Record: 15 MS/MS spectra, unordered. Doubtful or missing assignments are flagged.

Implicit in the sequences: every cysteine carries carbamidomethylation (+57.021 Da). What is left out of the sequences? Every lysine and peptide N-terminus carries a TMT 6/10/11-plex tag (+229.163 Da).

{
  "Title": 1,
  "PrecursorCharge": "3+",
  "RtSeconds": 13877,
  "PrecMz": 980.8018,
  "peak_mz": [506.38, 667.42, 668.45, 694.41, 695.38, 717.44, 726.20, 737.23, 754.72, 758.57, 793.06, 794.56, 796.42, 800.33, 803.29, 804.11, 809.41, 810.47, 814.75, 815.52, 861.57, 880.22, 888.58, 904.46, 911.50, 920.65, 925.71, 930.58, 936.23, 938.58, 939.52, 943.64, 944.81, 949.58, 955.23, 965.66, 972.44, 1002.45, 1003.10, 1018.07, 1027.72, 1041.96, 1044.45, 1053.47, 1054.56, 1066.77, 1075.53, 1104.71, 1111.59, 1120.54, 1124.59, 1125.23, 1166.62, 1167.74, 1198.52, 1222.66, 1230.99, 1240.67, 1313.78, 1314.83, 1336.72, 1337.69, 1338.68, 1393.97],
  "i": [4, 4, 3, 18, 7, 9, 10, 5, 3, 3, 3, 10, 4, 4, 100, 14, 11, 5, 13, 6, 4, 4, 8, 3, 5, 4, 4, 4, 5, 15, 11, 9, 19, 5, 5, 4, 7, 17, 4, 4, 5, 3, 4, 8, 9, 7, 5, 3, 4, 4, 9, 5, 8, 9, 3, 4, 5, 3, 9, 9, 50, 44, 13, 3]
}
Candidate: EFPNPEMFDPGHFLDEN(+0.98)GNFK
ID confidence: fairly high
Competing matches: EFPNPEMFDPGHFLDENGN(+0.98)FK (very low)
Bonds covered: 10 of 20
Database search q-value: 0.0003
Matched peaks (top candidate):
- 694.41: y4
- 695.38: y4 isotope
- 717.44: b4 or b10++
- 726.20: y10++
- 754.72: y11++
- 796.42: b5-H2O
- 803.29: y12++
- 809.41: y5
- 810.47: y5 isotope
- 814.75: b12++
- 938.58: y6
- 939.52: y6 isotope
- 943.64: b6
- 944.81: b14++
- 1002.45: b15++
- 1053.47: y7
- 1066.77: b16++
- 1166.62: y8
- 1313.78: y9
- 1314.83: y9 isotope
- 1336.72: b9
- 1337.69: b9 isotope

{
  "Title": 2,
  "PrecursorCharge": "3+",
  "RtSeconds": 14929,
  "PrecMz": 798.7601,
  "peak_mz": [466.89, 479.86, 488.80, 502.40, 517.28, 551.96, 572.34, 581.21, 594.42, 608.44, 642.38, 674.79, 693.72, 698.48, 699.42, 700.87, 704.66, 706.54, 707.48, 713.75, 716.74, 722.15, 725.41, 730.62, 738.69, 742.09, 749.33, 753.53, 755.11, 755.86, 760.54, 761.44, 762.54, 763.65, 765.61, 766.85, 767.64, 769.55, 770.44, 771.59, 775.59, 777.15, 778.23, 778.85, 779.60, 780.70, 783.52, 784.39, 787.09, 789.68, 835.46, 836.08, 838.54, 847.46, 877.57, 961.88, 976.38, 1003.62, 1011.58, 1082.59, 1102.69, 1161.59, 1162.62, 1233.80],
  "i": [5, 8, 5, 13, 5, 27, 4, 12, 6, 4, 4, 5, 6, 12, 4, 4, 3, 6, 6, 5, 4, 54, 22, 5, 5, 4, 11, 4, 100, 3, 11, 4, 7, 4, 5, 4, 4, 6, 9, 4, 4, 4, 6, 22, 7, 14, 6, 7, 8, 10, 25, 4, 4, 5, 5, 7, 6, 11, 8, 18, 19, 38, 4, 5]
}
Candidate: GTDGAESEGQPQGLIPGVVAAVL
ID confidence: fairly high
Bonds covered: 8 of 22
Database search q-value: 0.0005
From protein: Cd99 protein (Cd99, B4F7A5)
Matched peaks:
- 722.15: b13++
- 725.41: y8
- 760.54: b6
- 761.44: b6 isotope
- 778.85: b14++
- 835.46: b15++
- 838.54: y9
- 847.46: b7
- 976.38: b8
- 1082.59: b21++
- 1161.59: b10
- 1162.62: b10 isotope
- 1233.80: y13

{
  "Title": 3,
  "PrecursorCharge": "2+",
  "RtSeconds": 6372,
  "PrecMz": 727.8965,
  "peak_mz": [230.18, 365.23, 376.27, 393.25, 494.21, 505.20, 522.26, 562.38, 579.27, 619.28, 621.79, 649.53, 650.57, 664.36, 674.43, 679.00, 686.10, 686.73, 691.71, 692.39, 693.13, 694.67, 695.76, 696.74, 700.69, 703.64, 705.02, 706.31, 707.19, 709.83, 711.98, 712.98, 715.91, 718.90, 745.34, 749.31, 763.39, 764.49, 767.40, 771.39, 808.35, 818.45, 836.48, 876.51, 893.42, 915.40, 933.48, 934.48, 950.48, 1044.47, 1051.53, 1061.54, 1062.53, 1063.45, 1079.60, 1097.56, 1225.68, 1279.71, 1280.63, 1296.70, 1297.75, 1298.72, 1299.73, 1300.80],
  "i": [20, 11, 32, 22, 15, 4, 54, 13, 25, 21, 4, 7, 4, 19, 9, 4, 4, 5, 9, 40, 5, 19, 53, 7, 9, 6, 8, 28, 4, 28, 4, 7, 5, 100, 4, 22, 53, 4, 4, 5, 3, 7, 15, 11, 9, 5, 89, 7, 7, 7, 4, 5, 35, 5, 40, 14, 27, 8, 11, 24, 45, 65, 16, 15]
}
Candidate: YEGLGSGGEK
ID confidence: high
Bonds covered: 9 of 9
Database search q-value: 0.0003
From protein: Actin related protein 10 (Actr10, A0A8I6A8R4)
Matched peaks:
- 365.23: a1
- 376.27: y1
- 393.25: b1
- 494.21: a2
- 522.26: b2
- 562.38: y3
- 579.27: b3
- 619.28: y4
- 664.36: a4
- 674.43: b4-H2O
- 692.39: b4
- 706.31: y5
- 707.19: y5 isotope
- 718.90: prec-H2O++
- 745.34: y6-H2O
- 749.31: b5
- 763.39: y6
- 764.49: y6 isotope
- 808.35: a6
- 818.45: b6-H2O
- 836.48: b6
- 876.51: y7
- 893.42: b7
- 915.40: y8-H2O
- 933.48: y8
- 934.48: y8 isotope
- 950.48: b8
- 1044.47: y9-H2O
- 1051.53: a9
- 1061.54: b9-H2O
- 1062.53: y9
- 1063.45: y9 isotope
- 1079.60: b9

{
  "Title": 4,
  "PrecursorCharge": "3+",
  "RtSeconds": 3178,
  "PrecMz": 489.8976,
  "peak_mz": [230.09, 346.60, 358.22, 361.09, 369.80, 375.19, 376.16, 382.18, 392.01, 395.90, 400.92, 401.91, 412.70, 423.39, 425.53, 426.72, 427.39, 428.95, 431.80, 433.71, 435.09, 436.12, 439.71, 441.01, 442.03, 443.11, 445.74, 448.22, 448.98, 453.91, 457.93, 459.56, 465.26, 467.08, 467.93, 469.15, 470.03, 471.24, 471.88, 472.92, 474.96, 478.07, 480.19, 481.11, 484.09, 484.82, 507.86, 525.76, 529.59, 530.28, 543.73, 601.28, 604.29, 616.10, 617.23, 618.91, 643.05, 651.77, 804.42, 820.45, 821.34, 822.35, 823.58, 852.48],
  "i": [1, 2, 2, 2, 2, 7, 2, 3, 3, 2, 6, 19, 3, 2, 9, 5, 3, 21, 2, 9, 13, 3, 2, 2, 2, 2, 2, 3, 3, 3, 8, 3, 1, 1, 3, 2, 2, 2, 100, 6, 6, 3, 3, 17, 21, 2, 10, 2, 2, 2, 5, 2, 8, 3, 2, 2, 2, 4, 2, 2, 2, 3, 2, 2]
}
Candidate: QENHNPHSEF
ID confidence: high
Bonds covered: 2 of 9
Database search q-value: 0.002
Matched peaks:
- 382.18: y3
- 425.53: y7-H2O++ or y7-NH3++
- 435.09: b9+++
- 484.09: prec-H2O+++
- 543.73: b7++
- 651.77: b9++

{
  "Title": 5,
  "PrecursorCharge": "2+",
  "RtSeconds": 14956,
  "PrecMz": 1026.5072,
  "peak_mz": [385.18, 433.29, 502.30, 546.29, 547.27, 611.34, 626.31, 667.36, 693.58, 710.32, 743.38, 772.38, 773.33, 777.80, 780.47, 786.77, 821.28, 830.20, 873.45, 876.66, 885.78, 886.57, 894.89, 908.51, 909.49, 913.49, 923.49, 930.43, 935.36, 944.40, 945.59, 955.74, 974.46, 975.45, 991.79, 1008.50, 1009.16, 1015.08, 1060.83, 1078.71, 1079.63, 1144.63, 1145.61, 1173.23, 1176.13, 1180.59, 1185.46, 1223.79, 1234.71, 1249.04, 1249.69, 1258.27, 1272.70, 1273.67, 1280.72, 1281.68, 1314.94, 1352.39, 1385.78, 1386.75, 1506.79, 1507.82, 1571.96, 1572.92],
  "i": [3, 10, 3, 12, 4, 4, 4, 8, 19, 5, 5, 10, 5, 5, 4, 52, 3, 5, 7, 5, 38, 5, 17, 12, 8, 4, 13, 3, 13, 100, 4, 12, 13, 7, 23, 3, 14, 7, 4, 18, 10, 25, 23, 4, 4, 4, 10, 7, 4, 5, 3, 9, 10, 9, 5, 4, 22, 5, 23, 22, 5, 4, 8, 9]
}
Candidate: GGSDPETTGIQIWSEVF
ID confidence: high
Bonds covered: 8 of 16
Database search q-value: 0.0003
Matched peaks:
- 546.29: b4
- 547.27: b4 isotope
- 626.31: b5-NH3
- 667.36: y5
- 772.38: b6
- 773.33: b6 isotope
- 780.47: y6
- 873.45: b7
- 908.51: y7
- 909.49: y7 isotope
- 974.46: b8
- 975.45: b8 isotope
- 1078.71: y9
- 1079.63: y9 isotope
- 1144.63: b10
- 1272.70: b11
- 1273.67: b11 isotope
- 1280.72: y11
- 1281.68: y11 isotope
- 1385.78: b12
- 1386.75: b12 isotope
- 1506.79: y13
- 1507.82: y13 isotope
- 1571.96: b13
- 1572.92: b13 isotope

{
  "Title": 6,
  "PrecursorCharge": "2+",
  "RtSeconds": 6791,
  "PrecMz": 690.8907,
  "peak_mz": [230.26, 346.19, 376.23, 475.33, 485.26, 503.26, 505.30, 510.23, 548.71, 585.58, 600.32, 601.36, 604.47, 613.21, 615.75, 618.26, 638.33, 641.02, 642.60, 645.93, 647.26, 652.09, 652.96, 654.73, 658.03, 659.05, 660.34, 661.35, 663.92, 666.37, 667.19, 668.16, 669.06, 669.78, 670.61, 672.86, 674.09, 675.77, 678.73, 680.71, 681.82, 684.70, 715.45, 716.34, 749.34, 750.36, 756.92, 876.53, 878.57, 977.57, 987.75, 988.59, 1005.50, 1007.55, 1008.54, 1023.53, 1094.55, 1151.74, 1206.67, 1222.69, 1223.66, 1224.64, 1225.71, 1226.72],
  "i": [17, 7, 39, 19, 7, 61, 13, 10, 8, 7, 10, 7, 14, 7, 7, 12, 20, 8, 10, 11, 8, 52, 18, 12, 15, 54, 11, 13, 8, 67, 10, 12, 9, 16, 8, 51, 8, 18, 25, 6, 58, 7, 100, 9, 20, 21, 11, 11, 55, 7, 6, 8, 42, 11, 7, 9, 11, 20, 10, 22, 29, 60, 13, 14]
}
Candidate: GSEYPLEK
ID confidence: high
Bonds covered: 7 of 7
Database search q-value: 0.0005
From protein: Quinone oxidoreductase (Cryz, Q6AYT0)
Matched peaks:
- 346.19: a2
- 376.23: y1
- 475.33: a3
- 485.26: b3-H2O
- 503.26: b3
- 505.30: y2
- 600.32: y3-H2O
- 618.26: y3
- 638.33: a4
- 666.37: b4
- 667.19: b4 isotope
- 681.82: prec-H2O++
- 715.45: y4
- 716.34: y4 isotope
- 876.53: b6
- 878.57: y5
- 977.57: a7
- 1005.50: b7
- 1007.55: y6
- 1008.54: y6 isotope
- 1094.55: y7

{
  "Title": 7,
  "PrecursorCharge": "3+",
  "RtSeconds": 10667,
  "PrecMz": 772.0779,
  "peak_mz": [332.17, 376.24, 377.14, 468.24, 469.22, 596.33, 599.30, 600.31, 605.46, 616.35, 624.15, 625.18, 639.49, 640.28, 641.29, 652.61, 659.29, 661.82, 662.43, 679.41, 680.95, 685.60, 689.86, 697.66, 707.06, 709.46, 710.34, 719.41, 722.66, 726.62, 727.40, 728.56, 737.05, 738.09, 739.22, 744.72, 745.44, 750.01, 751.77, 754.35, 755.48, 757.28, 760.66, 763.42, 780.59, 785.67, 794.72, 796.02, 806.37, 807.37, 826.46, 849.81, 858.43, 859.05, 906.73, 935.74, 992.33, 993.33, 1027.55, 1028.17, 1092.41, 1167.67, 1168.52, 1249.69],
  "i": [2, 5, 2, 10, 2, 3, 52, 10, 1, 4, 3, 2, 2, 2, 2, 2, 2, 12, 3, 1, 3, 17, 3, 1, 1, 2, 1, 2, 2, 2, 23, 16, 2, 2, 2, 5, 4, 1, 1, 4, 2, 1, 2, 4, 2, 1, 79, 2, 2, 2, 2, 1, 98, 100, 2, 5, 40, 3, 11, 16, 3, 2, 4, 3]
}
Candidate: QLNEQPDHSPLVQPGLAEL
ID confidence: high
Bonds covered: 9 of 18
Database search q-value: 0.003
From protein: Alpha-tocopherol transfer protein (Ttpa, P41034)
Matched peaks:
- 596.33: b8++
- 599.30: y6
- 600.31: y6 isotope
- 727.40: y7
- 737.05: y14++
- 794.72: b12++
- 826.46: y8
- 858.43: b13++
- 935.74: b15++
- 992.33: b16++
- 1027.55: b17++
- 1092.41: b18++

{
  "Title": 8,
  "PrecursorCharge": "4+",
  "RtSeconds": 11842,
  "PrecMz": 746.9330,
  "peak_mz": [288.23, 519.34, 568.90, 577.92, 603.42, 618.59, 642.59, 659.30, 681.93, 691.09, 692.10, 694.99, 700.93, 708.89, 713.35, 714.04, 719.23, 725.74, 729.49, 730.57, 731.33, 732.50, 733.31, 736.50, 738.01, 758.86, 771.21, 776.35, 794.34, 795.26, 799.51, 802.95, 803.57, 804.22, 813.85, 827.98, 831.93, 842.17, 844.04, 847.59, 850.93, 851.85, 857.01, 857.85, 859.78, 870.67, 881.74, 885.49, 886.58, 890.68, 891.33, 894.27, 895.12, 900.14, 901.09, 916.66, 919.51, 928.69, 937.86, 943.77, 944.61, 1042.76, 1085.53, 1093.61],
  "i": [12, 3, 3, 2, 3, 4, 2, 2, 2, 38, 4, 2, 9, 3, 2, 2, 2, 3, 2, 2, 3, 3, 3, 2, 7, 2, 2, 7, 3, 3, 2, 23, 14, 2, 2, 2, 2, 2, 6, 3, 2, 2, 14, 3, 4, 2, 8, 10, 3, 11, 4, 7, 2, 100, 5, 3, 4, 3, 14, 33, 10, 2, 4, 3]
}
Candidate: LLFANQSEKDILLRPELEELR
ID confidence: high
Bonds covered: 9 of 20
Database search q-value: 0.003
From protein: NADH-cytochrome b5 reductase 3 (Cyb5r3, P20070)
Matched peaks:
- 288.23: y2
- 603.42: b3
- 659.30: y5
- 691.09: y11++
- 700.93: b14+++
- 802.95: b10++
- 857.01: b18+++
- 859.78: b11++
- 881.74: y20+++
- 885.49: y7
- 886.58: y7 isotope
- 900.14: b19+++
- 937.86: b20+++

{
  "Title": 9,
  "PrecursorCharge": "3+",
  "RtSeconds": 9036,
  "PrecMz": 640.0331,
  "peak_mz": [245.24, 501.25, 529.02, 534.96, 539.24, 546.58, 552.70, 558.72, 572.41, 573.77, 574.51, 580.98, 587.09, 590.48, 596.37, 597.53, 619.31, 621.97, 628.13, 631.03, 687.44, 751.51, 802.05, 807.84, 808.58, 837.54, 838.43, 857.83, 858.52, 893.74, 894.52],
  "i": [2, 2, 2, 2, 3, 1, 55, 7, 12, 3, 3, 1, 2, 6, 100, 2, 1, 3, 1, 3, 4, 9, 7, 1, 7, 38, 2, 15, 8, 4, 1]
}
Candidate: EATIQEDKGATAIL
ID confidence: fairly high
Bonds covered: 5 of 13
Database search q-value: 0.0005
From protein: Long-chain fatty acid transport protein 5 (Slc27a5, Q9ES38)
Matched peaks:
- 573.77: y9++
- 687.44: b8++
- 751.51: b10++
- 802.05: b11++
- 837.54: b12++

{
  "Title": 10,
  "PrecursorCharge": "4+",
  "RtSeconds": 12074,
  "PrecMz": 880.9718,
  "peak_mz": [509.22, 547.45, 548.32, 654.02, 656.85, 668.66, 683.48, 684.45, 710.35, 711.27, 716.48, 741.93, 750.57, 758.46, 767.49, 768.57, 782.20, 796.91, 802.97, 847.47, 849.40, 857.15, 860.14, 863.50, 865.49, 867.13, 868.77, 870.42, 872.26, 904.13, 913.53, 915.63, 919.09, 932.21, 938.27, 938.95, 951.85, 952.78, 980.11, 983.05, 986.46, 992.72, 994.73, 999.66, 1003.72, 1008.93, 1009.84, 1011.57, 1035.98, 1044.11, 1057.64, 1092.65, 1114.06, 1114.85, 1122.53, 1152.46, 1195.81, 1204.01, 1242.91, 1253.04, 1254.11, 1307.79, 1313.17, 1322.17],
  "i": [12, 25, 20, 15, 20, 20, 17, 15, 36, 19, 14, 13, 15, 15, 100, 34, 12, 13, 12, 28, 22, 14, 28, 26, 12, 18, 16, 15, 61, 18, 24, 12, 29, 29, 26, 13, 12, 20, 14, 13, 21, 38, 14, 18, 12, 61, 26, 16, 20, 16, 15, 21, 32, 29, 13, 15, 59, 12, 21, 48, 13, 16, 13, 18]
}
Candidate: ELLVTYGEDTADR(+0.98)PLLPIYNHLGYGNK
ID confidence: very low
Competing matches: ELLVTYGEDTADRPLLPIYN(+0.98)HLGYGNK (very low)
Matched peaks (top candidate):
- 547.45: y3
- 710.35: y4
- 711.27: y4 isotope
- 767.49: y5
- 768.57: y5 isotope
- 847.47: b13++
- 863.50: y6-NH3
- 952.78: b15++
- 999.66: y7-H2O
- 1008.93: b16++
- 1057.64: b17++
- 1114.06: b18++
- 1195.81: b19++
- 1253.04: b20++

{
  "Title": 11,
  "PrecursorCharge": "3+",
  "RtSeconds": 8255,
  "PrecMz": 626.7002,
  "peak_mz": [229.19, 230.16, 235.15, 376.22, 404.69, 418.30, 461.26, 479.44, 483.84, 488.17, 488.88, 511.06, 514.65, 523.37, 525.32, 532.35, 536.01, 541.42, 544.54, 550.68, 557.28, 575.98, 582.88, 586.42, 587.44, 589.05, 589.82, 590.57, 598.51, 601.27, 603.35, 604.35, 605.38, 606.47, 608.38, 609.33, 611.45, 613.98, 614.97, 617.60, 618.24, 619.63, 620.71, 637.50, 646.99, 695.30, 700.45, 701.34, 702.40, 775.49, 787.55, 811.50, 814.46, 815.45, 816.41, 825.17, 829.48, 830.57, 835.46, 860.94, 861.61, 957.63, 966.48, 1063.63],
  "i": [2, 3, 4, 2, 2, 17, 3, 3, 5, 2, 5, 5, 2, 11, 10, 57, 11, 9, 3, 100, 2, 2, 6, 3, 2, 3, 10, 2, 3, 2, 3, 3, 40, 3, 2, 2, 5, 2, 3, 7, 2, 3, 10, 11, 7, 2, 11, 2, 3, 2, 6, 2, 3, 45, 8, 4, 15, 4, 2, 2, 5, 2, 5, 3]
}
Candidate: VFEPLPHENKPL
ID confidence: high
Bonds covered: 9 of 11
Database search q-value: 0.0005
From protein: Cystatin-B (Cstb, P01041)
Matched peaks:
- 229.19: y2
- 483.84: y6++
- 523.37: y7-H2O++
- 525.32: b7++
- 532.35: y7++
- 550.68: b10+++
- 586.42: y3
- 589.05: y8++
- 589.82: b8++
- 605.38: b3
- 606.47: b3 isotope
- 620.71: prec-H2O+++
- 637.50: y9++
- 646.99: b9++
- 700.45: y4
- 701.34: y4 isotope
- 702.40: b4
- 775.49: y11++
- 811.50: y5-H2O
- 815.45: b5
- 829.48: y5
- 830.57: y5 isotope
- 966.48: y6
- 1063.63: y7

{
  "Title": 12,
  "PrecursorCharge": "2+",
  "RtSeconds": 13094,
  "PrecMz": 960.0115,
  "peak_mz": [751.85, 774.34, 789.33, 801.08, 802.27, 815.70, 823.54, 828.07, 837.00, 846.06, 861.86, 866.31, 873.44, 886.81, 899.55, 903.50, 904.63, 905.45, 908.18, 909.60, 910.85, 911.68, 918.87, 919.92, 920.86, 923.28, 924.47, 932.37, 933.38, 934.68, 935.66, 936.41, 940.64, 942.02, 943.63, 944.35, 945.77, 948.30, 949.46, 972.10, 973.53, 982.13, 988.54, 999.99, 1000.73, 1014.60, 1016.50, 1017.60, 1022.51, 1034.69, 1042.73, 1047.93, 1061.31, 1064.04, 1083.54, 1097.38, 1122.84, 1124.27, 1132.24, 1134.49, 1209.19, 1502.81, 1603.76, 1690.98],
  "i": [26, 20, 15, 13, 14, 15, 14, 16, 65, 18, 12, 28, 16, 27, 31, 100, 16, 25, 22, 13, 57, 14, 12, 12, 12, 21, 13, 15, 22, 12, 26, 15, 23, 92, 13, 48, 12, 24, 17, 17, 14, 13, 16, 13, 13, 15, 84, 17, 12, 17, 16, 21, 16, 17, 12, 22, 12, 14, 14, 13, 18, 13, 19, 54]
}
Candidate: AASTTELPPEYLTSPL
ID confidence: low
Matched peaks:
- 903.50: b7
- 904.63: b7 isotope
- 1016.50: y9
- 1017.60: y9 isotope
- 1502.81: b12
- 1603.76: b13
- 1690.98: b14

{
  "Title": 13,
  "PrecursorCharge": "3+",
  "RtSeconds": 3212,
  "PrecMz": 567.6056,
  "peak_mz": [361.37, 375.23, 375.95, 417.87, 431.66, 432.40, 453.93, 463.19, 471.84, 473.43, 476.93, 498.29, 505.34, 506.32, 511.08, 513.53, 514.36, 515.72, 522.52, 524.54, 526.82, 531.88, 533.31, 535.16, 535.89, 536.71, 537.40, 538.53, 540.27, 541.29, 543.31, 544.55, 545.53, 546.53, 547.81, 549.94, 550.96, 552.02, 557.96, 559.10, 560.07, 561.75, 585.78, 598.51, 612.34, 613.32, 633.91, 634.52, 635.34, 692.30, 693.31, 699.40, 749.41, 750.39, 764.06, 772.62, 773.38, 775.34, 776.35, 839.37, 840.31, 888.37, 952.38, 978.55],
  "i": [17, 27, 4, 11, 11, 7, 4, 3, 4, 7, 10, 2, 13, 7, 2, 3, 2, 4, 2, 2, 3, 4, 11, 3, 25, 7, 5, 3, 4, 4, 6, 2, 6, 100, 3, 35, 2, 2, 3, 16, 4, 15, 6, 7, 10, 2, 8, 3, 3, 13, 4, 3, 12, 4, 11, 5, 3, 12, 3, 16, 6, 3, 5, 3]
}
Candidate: HSSAHIM(+15.99)GEAMER
ID confidence: high
Bonds covered: 7 of 12
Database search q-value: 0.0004
From protein: Threonine--tRNA ligase 1, cytoplasmic (Tars1, Q5XHY5)
Matched peaks:
- 375.23: b5++
- 431.66: b6++
- 476.93: y8++
- 505.34: b7++
- 541.29: b3
- 561.75: prec-H2O+++
- 612.34: b4
- 613.32: b4 isotope
- 692.30: y6
- 693.31: y6 isotope
- 699.40: b11++
- 749.41: b5
- 750.39: b5 isotope
- 764.06: b12++
- 839.37: y7
- 840.31: y7 isotope
- 952.38: y8

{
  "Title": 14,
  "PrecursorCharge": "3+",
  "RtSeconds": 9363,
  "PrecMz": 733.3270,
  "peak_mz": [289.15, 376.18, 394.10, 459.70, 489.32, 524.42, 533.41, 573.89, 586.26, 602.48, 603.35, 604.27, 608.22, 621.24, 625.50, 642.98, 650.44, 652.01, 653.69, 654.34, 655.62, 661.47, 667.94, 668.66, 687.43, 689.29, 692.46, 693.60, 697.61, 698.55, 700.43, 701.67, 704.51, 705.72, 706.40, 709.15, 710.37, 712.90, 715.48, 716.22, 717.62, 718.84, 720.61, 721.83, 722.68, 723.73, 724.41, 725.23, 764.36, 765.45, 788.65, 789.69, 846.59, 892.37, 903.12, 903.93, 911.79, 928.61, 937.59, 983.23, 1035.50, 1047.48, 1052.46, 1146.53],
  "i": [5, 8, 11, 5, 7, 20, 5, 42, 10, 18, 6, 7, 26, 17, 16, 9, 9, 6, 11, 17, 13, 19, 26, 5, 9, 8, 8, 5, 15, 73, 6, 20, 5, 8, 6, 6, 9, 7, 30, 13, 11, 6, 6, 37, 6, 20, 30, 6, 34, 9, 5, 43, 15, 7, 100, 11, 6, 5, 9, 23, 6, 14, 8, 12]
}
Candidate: GEM(+15.99)SNPGEVCSALNLCQS
ID confidence: fairly high
Bonds covered: 10 of 17
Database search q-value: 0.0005
From protein: Prosaposin (Psap, P10960)
Matched peaks:
- 376.18: y3-H2O
- 394.10: y3
- 489.32: y4-H2O
- 524.42: b8++
- 573.89: b9++
- 604.27: y5-NH3
- 621.24: y5
- 650.44: b4
- 653.69: b10++
- 697.61: b11++
- 764.36: b5
- 765.45: b5 isotope
- 789.69: b13++
- 846.59: b14++
- 892.37: y8
- 903.12: b15++
- 983.23: b16++
- 1035.50: y9-NH3
- 1047.48: b8
- 1052.46: y9
- 1146.53: b9

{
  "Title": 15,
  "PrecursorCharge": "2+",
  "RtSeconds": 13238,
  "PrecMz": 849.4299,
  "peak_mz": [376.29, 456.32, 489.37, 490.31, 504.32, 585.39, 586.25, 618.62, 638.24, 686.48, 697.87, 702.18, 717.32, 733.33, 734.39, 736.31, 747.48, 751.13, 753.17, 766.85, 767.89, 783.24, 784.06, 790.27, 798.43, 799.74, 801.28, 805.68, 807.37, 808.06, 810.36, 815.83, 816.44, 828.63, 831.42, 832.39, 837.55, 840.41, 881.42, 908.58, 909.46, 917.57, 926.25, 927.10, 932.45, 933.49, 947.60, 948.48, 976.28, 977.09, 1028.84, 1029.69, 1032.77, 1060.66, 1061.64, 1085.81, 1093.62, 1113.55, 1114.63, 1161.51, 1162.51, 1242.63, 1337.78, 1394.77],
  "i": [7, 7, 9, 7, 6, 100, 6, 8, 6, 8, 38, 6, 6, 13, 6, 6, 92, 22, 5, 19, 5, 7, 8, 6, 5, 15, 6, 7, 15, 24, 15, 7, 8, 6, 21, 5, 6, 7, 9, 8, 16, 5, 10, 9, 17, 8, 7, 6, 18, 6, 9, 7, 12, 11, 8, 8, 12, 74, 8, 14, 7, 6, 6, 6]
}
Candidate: ILEPPEGQDEGVW
ID confidence: high
Bonds covered: 7 of 12
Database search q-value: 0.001
From protein: MOB-like protein phocein (Mob4, Q9QYW3)
Matched peaks:
- 456.32: b2
- 585.39: b3
- 586.25: b3 isotope
- 733.33: y6
- 734.39: y6 isotope
- 790.27: y7
- 840.41: prec-H2O++
- 908.58: b6
- 947.60: b7-H2O
- 948.48: b7-H2O isotope
- 1093.62: b8
- 1113.55: y10
- 1114.63: y10 isotope
- 1242.63: y11
- 1337.78: b10
- 1394.77: b11

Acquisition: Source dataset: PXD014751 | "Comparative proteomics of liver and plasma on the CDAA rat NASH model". The sample derives from Rattus norvegicus. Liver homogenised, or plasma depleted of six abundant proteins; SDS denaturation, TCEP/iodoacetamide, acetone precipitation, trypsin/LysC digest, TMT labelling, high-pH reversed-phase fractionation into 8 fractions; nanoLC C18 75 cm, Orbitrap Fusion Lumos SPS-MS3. Recorded for this sample: strain: Han Wistar (RjHan:WI); time: 12 weeks on diet; diet: CDAA and CSAA animals mixed in one TMT plex. The proteins underwent trypsin digestion. Instrument: Orbitrap Fusion Lumos, CID. MS2 resolution: low (0.5 m/z tolerance).